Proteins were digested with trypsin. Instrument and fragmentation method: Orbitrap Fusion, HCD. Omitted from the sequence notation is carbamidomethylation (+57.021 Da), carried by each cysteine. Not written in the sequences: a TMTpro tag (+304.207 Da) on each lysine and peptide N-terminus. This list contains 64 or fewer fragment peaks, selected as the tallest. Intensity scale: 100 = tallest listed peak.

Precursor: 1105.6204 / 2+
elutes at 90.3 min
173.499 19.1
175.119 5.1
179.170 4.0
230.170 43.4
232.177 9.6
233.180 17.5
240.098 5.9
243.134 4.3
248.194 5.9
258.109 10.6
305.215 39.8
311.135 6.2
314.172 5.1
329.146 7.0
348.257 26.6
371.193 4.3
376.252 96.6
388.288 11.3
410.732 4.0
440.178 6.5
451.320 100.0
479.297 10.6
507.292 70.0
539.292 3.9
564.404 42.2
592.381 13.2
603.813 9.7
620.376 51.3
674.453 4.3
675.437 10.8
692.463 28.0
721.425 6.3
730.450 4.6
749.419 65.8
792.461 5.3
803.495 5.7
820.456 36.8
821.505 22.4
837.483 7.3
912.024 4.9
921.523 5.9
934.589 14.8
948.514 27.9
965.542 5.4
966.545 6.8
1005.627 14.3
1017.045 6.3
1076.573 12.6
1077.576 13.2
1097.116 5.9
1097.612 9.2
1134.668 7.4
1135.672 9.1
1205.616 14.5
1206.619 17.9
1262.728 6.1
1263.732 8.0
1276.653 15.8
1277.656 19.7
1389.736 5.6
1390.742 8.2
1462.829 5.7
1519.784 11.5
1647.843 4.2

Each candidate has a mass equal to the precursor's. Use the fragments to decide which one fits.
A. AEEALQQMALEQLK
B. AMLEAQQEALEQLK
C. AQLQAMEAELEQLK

Chosen: B (AMLEAQQEALEQLK). The number of matched b and y ions is 10 for A, 18 for B and 11 for C.

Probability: 99%
Fragment matches: 451.320 y1, 564.404 y2, 692.463 y3, 821.505 y4, 934.589 y5, 1005.627 y6, 1134.668 y7, 1262.728 y8, 376.252 b1, 507.292 b2, 620.376 b3, 749.419 b4, 820.456 b5, 948.514 b6, 1076.573 b7, 1205.616 b8, 1276.653 b9, 1389.736 b10, 674.453 y3-H2O, 675.437 y3-NH3, 803.495 y4-H2O, 348.257 a1, 479.297 a2, 592.381 a3, 721.425 a4, 792.461 a5, 1097.116 precursor-NH3^2, 240.098 int QE-H2O, 243.134 int LE, 258.109 int QE, 311.135 int EAQ-H2O, 314.172 int LEA, 329.146 int EAQ, 371.193 int LEQ, 305.215 tag ion, 1077.576 b7+i, 1097.612 precursor-NH3^2+i, 1135.672 y7+i, 1206.619 b8+i, 1263.732 y8+i, 1277.656 b9+i, 1390.742 b10+i